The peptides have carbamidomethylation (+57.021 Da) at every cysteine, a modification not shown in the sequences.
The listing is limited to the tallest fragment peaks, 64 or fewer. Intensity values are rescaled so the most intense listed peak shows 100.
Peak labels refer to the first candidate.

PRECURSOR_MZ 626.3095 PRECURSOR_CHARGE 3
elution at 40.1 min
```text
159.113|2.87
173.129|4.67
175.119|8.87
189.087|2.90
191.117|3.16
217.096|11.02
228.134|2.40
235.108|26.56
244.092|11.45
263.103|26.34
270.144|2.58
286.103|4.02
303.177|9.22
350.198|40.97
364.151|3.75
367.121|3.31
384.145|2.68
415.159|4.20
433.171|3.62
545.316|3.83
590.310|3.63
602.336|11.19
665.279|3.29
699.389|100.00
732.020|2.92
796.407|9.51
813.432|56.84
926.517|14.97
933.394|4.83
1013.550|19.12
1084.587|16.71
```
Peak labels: 175.119 (y1); 189.087 (int(TS)); 228.134 (int(IN)); 235.108 (a2); 244.092 (int(DQ)); 263.103 (b2); 303.177 (y2); 350.198 (y5++); 364.151 (b3); 433.171 (b4-H2O); 545.316 (y3); 602.336 (y4); 665.279 (b6); 699.389 (y5); 796.407 (y6-NH3); 813.432 (y6); 926.517 (y7); 933.394 (b9-H2O); 1013.550 (y8); 1084.587 (y9)
Proposed peptide: FDTSVDQASINPGK[GG]QR (confidence 99%)
Mods: a diglycine remnant of ubiquitin on K14 | Calculated mass: 1875.9075 Da | Error: -0.4 ppm | Backbone bonds with an ion: 12 of 15 | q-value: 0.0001 | Residues whose order the peaks leave open: F1-D2, S4-D6

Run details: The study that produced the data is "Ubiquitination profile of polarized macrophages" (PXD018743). The sample comes from Mus musculus. The study profiles protein ubiquitination in mouse macrophages polarized by different stimuli. Macrophages treated with PBS (control), LPS (pro-inflammatory) or IL-4 (alternative stimulation) were subjected to ubiquitin-remnant (K-ε-GG) peptide enrichment and label-free LC-MS/MS, one run per condition. The sample: material: macrophages; treatment: lipopolysaccharide; extract: K-ε-GG ubiquitin remnant peptide enrichment. Enzymatic digestion was performed using trypsin. Peptides were fragmented with HCD and the spectra were recorded on Q Exactive.